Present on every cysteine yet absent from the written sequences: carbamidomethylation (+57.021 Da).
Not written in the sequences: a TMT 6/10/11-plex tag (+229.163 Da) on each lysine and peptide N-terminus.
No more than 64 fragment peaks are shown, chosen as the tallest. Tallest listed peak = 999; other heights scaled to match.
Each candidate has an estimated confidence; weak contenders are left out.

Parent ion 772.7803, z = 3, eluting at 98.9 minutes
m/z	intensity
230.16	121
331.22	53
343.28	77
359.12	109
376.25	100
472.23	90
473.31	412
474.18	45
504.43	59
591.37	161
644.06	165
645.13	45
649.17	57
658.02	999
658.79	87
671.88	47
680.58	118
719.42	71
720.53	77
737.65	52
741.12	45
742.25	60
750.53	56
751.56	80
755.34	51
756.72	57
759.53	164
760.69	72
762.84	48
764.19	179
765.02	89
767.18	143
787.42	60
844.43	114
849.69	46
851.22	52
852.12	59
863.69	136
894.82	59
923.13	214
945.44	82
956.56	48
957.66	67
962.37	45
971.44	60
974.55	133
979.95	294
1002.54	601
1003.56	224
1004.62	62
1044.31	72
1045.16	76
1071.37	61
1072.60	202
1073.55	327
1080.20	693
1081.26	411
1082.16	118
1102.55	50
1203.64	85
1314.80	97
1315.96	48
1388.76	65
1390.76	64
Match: ELGSGGNIKPWQSQK (0.99)
Calculated monoisotopic mass: 2315.3206 Da
Precursor mass error: -0.7 ppm
Explained intensity: 41%
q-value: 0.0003
Precursor neutral mass: 2315.319 Da
Interpreted peaks: y(1) = 376.25; y(2) = 504.43; y(3) = 591.37; y(4) = 719.42; y(6) = 1002.54; y(7)^2 = 680.58; y(11)^2 = 851.22; y(13)^2 = 923.13; y(14)^2 = 979.95; b(1) = 359.12; b(2) = 472.23; b(7) = 844.43; b(9) = 1314.80; b(9)^2 = 658.02; b(12)^2 = 863.69; a(1) = 331.22; y(6)+i = 1003.56; b(9)+i = 1315.96

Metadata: The biological material was derived from Homo sapiens. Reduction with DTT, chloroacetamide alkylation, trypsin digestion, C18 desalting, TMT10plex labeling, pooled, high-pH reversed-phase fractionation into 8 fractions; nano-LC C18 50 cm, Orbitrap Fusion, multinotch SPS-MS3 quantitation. Protease for the digest: trypsin. Recorded with CID fragmentation (instrument: Orbitrap Fusion). MS2 resolution: low (0.5 m/z tolerance).